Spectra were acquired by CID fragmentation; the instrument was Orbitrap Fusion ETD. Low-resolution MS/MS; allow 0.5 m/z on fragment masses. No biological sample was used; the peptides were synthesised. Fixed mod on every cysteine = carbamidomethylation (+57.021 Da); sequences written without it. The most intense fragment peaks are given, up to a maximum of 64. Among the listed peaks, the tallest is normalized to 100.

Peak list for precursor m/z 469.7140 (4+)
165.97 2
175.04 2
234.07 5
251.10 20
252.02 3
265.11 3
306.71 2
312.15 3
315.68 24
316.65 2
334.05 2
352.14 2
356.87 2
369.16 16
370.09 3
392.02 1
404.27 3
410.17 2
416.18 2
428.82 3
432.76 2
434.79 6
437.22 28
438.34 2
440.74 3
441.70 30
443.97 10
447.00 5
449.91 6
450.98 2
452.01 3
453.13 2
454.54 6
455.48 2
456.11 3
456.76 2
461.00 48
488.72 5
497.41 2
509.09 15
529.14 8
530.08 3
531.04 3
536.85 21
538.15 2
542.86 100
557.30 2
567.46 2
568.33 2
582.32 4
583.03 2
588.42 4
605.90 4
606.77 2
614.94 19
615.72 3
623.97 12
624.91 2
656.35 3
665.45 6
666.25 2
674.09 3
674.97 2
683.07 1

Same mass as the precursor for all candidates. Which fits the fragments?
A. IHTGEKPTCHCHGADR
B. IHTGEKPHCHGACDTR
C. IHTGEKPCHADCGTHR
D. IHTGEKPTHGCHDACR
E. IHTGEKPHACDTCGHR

Candidate E: IHTGEKPHACDTCGHR. How many b and y ions match? 17 for A, 17 for B, 20 for C, 17 for D and 26 for E.

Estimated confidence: 99%
Identified fragments:
m/z 251.10: b_2
m/z 312.15: y_2
m/z 315.68: y_5++
m/z 369.16: y_3
m/z 370.09: y_3 isotope
m/z 441.70: b_8-H2O++
m/z 488.72: y_8++
m/z 509.09: y_13+++
m/z 529.14: y_4
m/z 530.08: y_4 isotope
m/z 542.86: y_14+++
m/z 605.90: y_10++
m/z 614.94: b_11-H2O++
m/z 623.97: b_11++